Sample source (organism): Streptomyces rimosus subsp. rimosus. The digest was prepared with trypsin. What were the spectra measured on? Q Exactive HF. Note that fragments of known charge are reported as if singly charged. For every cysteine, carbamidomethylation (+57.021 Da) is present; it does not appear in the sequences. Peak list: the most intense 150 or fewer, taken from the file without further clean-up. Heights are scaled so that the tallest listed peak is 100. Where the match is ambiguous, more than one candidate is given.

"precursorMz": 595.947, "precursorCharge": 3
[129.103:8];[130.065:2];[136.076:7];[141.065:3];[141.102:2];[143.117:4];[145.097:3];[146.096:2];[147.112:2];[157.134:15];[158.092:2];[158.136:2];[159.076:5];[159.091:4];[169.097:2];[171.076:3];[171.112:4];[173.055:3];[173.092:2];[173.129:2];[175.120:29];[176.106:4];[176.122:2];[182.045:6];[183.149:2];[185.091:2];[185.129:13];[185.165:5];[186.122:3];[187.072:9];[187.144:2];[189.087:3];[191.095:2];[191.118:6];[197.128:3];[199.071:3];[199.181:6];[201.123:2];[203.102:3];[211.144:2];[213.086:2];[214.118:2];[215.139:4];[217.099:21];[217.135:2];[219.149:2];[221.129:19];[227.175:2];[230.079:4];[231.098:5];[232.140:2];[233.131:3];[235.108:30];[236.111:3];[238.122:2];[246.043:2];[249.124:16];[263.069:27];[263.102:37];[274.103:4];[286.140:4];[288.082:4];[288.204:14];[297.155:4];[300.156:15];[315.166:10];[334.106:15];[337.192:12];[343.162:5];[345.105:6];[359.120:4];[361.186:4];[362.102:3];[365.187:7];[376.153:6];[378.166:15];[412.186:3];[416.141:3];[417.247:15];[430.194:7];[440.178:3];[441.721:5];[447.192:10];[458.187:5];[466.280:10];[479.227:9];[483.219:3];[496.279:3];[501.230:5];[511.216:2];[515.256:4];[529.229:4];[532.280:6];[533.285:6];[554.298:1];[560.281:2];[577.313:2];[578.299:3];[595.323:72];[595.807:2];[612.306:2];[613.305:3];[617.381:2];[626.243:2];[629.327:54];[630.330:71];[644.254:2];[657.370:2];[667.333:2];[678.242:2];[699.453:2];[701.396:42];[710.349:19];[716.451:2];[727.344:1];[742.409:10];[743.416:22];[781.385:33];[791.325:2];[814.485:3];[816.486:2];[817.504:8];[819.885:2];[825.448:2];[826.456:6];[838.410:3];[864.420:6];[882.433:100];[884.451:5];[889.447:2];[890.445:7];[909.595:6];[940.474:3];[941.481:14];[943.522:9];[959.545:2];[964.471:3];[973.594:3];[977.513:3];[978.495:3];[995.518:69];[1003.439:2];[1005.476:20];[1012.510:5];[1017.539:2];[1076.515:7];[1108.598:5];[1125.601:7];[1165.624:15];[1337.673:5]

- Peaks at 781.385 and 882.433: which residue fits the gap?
  A gap of 101.048 fits threonine (T), residue mass 101.048.

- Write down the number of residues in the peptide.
  16 residues in total.

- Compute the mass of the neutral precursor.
  The expression (m/z − 1.00728) × 3 evaluates to 1784.819 Da.

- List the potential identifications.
  1. FDADGDGLITADEYKR [very strong]

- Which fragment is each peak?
  175.12 is y1, 466.28 is y3, 710.35 is y5, 781.39 is y6, 882.43 is y7, 441.72 is y7++, 995.52 is y8, 1108.60 is y9, 1165.62 is y10, 1337.67 is y12, 819.89 is y15++, 263.10 is b2, 678.24 is b7, 791.33 is b8, 158.09 is y1-NH3, 577.31 is y4-H2O, 578.30 is y4-NH3, 864.42 is y7-H2O, 977.51 is y8-H2O, 978.50 is y8-NH3, 235.11 is a2, 230.08 is internal-GDG, 286.14 is internal-DGL, 288.08 is internal-DGD, 343.16 is internal-GDGL, 345.11 is internal-DGDG, 359.12 is internal-DADG, 136.08 is imm(Y), 176.12 is y1 13C, 236.11 is a2 13C

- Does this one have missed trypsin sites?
  1, after K15.

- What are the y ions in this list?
  y1, y3, y5, y6, y7, y8, y9, y10, y12 and y15.

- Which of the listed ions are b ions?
  b2, b7 and b8.